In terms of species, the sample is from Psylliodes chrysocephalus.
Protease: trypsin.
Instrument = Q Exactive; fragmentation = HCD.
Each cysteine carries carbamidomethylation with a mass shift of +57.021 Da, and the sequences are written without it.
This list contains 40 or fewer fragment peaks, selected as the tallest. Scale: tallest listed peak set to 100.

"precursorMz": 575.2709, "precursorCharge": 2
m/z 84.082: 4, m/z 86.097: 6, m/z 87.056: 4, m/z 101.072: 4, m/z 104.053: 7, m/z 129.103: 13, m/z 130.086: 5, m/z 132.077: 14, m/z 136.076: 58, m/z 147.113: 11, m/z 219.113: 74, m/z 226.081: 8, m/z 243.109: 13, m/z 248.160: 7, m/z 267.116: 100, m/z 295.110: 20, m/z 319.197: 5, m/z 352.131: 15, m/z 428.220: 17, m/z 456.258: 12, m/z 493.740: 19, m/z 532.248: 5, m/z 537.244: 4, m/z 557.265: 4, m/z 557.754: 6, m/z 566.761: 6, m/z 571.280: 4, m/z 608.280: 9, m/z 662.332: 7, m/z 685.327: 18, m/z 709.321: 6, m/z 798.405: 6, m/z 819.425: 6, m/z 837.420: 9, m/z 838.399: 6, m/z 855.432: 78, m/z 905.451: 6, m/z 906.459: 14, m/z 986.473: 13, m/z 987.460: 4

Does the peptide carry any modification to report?
Nope.

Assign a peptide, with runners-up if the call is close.
1. YMGLNDHATK, high

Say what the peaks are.
K-NH3 immonium: 84.08
L/I immonium: 86.10
N immonium: 87.06
M immonium: 104.05
y1-H2O+: 129.10
y1-NH3+: 130.09
Y immonium: 136.08
y1+: 147.11
y2+: 248.16
a2+: 267.12
b2+: 295.11
y3+: 319.20
b3+: 352.13
y8++: 428.22
y4+: 456.26
y9++: 493.74
prec-NH3++: 566.76
y5+: 571.28
y6+: 685.33
y7+: 798.41
y8-H2O+: 837.42
y8-NH3+: 838.40
y8+: 855.43
y9+: 986.47

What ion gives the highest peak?
At m/z 267.116: a2+, corresponding to the first 2 residues (YM), charge 1+, minus CO.

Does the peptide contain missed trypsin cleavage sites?
No.

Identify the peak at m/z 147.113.
What appears at m/z 147.113 is y1+, namely the last residue (K), charge 1+.